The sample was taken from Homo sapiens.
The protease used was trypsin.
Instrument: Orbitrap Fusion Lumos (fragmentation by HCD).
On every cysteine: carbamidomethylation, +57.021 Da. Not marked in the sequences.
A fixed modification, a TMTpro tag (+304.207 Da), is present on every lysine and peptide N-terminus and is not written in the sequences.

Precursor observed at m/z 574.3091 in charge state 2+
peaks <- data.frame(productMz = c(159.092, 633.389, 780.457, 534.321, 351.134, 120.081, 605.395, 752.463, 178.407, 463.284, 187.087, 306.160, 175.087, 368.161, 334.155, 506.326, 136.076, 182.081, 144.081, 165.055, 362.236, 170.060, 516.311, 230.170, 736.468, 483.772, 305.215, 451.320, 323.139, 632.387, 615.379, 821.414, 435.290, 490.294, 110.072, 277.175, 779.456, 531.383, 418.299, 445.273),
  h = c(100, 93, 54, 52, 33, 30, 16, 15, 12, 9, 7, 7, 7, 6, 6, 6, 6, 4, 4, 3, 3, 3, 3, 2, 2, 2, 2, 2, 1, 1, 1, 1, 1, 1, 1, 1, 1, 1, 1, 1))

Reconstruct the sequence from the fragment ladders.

The neutral mass is 1146.604 Da for the 2+ precursor at m/z 574.3091.

Reading from the N-terminal end, the b series starts at a proton (1.007):
b1 362.236: +361.229 = G with the terminal +304.21
b2 463.284: +101.048 = T
b3 534.321: +71.037 = A
b4 633.389: +99.068 = V
b5 780.457: +147.068 = F
From the final b ion to the whole peptide (MH+ minus water): 349.14 = perhaps W + Y (order unknown)

What the steps support is GTAVF<gap 349.14>; they leave the rest open.

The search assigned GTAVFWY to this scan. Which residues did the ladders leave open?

- WY: calculated 349.143, observed 349.14
Its calculated mass is 1146.603 Da, and the precursor gives 1146.604.

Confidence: firm
Explained peaks: 120.08: immonium F, 136.08: immonium Y, 159.09: immonium W, 182.08: y1, 305.22: whole tag, 306.16: int FW-CO, 334.16: int FW, 362.24: b1, 368.16: y2, 435.29: a2, 445.27: b2-H2O, 463.28: b2, 506.33: a3, 516.31: b3-H2O, 534.32: b3, 605.40: a4, 615.38: b4-H2O, 633.39: b4, 752.46: a5, 780.46: b5